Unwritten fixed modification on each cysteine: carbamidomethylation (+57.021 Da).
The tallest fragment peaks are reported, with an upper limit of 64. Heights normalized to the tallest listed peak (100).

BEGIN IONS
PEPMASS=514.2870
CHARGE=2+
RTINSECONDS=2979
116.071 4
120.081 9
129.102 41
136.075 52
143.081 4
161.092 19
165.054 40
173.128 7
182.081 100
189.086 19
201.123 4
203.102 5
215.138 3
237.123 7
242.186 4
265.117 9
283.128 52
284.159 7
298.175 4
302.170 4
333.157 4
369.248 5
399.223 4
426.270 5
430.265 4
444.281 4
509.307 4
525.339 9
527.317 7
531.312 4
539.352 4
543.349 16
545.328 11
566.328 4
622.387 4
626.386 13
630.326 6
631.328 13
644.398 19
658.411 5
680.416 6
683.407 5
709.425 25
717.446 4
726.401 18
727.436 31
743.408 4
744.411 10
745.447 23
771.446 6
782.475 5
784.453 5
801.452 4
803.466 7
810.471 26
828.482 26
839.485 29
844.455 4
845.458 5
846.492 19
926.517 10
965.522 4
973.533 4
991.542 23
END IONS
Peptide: TSIKLTTTY (prob. 99%)
Modified residues: none
Chemical formula: C46H78N10O16
Monoisotopic mass: 1026.5597 Da
Mass error: -0.3 ppm
Share of listed intensity explained: 61%
Cleavages seen: 8 of 8
Source protein: HMG domain-containing protein 3 (HMGXB3, Q12766)
Residues: 299-307
Precursor neutral mass: 1026.559 Da
Annotation: 136.075: Y immonium | 161.092: a2+ | 173.128: internal-SI-CO | 182.081: y1+ | 189.086: b2+ | 201.123: internal-SI | 203.102: internal-TT | 215.138: internal-LT | 242.186: internal-IK | 265.117: y2-H2O+ | 283.128: y2+ | 284.159: b3-H2O+ | 302.170: b3+ | 430.265: b4+ | 444.281: internal-KLTT | 525.339: b5-H2O+ | 543.349: b5+ | 626.386: b6-H2O+ | 644.398: b6+ | 717.446: a7+ | 726.401: y6+ | 727.436: b7-H2O+ | 745.447: b7+ | 828.482: b8-H2O+ | 839.485: y7+ | 846.492: b8+ | 926.517: y8+

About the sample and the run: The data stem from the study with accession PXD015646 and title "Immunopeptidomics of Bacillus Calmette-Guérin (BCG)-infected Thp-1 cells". The sample: organism: Homo sapiens infected with Mycobacterium bovis BCG; strain: THP-1; material: macrophage-like cells (PMA-differentiated); treatment: infection with BCG-GFP; extract: HLA class I-bound peptides (W6/32 immunoprecipitation); fraction: pooled odd HPLC fractions. No protease digestion was performed before the peptides were measured. The measurements were made on Orbitrap Fusion Lumos.